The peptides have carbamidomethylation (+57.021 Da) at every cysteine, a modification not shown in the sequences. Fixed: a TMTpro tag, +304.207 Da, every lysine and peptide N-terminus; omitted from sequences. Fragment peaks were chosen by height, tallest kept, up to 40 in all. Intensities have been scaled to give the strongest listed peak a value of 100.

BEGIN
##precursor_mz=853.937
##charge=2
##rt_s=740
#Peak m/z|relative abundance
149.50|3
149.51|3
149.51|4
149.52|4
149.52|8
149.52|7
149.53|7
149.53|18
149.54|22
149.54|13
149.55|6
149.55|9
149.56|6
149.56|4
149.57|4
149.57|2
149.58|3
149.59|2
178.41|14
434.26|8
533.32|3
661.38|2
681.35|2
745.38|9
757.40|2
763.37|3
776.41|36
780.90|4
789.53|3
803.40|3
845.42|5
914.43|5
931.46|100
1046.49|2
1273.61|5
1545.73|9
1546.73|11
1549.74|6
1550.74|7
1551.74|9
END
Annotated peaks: nothing assigned
Candidates, best first: unassigned

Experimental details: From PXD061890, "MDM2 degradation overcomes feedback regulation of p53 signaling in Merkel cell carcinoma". The sample was sourced from Homo sapiens. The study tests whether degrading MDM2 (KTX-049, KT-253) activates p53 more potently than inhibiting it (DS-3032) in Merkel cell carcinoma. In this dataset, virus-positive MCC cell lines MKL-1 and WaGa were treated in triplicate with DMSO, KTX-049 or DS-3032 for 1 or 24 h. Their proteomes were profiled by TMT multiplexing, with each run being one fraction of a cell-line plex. The proteins had been digested by trypsin. Measured on Orbitrap Fusion Lumos (HCD).